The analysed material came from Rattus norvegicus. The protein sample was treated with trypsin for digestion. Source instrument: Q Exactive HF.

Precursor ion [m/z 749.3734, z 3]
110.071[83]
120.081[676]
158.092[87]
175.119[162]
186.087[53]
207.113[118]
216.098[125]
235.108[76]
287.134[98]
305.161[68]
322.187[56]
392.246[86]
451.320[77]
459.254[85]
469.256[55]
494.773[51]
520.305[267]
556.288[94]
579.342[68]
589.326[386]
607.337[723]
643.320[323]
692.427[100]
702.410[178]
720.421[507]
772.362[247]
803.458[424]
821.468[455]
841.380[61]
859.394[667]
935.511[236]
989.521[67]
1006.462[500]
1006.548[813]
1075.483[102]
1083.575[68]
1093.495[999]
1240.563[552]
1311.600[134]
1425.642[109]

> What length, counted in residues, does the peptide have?
17 residues in total.

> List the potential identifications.
1) (+304.21)-SQSLTNAFSFSESSFFR (99%)

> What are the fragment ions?
175.12 y1
322.19 y2
469.26 y3
556.29 y4
643.32 y5
772.36 y6
859.39 y7
1006.46 y8
1093.50 y9
1240.56 y10
1311.60 y11
1425.64 y12
392.25 b1
520.31 b2
607.34 b3
720.42 b4
821.47 b5
935.51 b6
1006.55 b7
158.09 y1-NH3
305.16 y2-NH3
841.38 y7-H2O
1075.48 y9-H2O
589.33 b3-H2O
702.41 b4-H2O
803.46 b5-H2O
989.52 b7-NH3
579.34 a3
692.43 a4
186.09 int. NA
207.11 int. FS-CO
216.10 int. QS
235.11 int. FS
287.13 int. TNA
120.08 Imm-F

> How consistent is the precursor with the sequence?
Expected m/z 749.3731; deviation +0.3 ppm.

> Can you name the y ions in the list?
y1, y2, y3, y4, y5, y6, y7, y8, y9, y10, y11 and y12.

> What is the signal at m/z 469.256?
At m/z 469.256: y3, corresponding to the last 3 residues (FFR), charge 1+.